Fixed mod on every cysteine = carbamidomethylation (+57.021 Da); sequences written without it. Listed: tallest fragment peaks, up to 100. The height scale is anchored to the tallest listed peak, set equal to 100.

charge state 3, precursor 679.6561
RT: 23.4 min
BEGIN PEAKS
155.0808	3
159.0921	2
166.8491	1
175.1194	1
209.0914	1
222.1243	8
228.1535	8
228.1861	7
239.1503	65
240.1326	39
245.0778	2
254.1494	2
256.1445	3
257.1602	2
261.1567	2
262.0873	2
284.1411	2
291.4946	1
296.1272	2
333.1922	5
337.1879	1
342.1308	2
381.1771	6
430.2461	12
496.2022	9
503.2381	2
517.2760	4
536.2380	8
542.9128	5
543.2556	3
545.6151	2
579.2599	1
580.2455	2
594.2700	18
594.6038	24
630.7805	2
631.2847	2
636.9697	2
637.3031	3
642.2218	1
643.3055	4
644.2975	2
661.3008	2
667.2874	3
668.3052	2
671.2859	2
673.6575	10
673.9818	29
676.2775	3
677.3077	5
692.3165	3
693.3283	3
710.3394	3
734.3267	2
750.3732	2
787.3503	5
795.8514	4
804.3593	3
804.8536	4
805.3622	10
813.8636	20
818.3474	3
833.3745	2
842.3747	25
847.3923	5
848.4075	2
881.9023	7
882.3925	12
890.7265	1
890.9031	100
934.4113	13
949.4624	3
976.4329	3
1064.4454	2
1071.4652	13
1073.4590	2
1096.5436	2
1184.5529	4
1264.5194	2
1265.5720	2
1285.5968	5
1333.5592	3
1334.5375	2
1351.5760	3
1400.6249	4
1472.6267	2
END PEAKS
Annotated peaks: 155.0808 internal PG, 159.0921 imm. W, 239.1503 b2-18, 240.1326 b2-17, 245.0778 internal ED, 256.1445 internal PW-28, 257.1602 b2, 284.1411 internal PW, 333.1922 y2, 337.1879 b3-17, 342.1308 internal PED, 381.1771 internal PGPE, 430.2461 y3, 496.2022 internal PGPED, 517.2760 y4, 536.2380 y8^2+, 594.2700 y15^3+, 594.6038 y15^3+ 13C, 636.9697 y16^3+, 637.3031 y16^3+ 13C, 643.3055 y10^2+, 673.6575 prec-18^3+, 673.9818 prec-17^3+, 677.3077 y5, 787.3503 y6-18, 795.8514 b14-17^2+, 804.3593 b14^2+, 804.8536 y13-18^2+, 805.3622 y6, 813.8636 y13^2+, 833.3745 y14-18^2+, 842.3747 y14^2+, 881.9023 y15-18^2+, 882.3925 y15-17^2+, 890.9031 y15^2+, 934.4113 y7, 949.4624 b9-17, 1071.4652 y8, 1184.5529 y9, 1285.5968 y10, 1400.6249 y11
Peptide candidates:
1) QKPGPEDTLHEQCSPWK | high
Molecular formula: C88H133N25O29S; Precursor error: +2.1 ppm; Share of listed intensity explained: 81%; Species: Equus caballus; Precursor neutral mass: 2035.946 Da

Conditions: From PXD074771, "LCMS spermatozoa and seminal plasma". The sample is from Equus caballus. Sample details: material: spermatozoa (semen pellet). The protein sample was treated with trypsin for digestion. The fragmentation method was HCD, and the measurements were made on Q Exactive HF.